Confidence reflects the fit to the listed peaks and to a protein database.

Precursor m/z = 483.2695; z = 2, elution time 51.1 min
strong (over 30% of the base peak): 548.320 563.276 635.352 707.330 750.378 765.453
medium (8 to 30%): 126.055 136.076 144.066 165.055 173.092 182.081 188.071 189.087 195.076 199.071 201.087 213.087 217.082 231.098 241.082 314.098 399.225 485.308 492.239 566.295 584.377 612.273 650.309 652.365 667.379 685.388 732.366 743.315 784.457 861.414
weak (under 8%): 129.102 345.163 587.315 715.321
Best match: AELGKSVVY
Match confidence: secure
Could also be: n/a
Calculated mass: 964.5229 Da
Explained intensity: 20%
Source protein: Phosphoribosyl pyrophosphate synthase-associated protein 1 (PRPSAP1, Q14558)
Residues: 32-40
Precursor neutral mass: 964.524 Da
Order not shown by the fragments: A1-E2, G4-V7
Assigned peaks: y7 (765.45), y1 (182.08), a2 (173.09), b2 (201.09), b7 (685.39), immonium Y (136.08), b8 (784.46), y6 (652.37), b7-H2O (667.38)
Probable second peptide in the scan: EEGSARMW, 2+, precursor 483.21. Ions: y3 (492.24), y4 (563.28), y5 (650.31), y6 (707.33)

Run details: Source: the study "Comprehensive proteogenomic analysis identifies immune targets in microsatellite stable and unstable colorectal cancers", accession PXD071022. Species of origin: Homo sapiens. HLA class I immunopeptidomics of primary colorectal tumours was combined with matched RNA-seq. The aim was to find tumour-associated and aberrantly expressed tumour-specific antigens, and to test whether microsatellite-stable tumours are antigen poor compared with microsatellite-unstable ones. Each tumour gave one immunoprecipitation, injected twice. Sample details: material: primary tumor tissue (colon); clinical group: colorectal signet ring cell carcinoma; extract: HLA class I peptides (W6/32 immunoprecipitation). The peptides under study were measured in the absence of a protease digestion step. Source instrument: Orbitrap Ascend.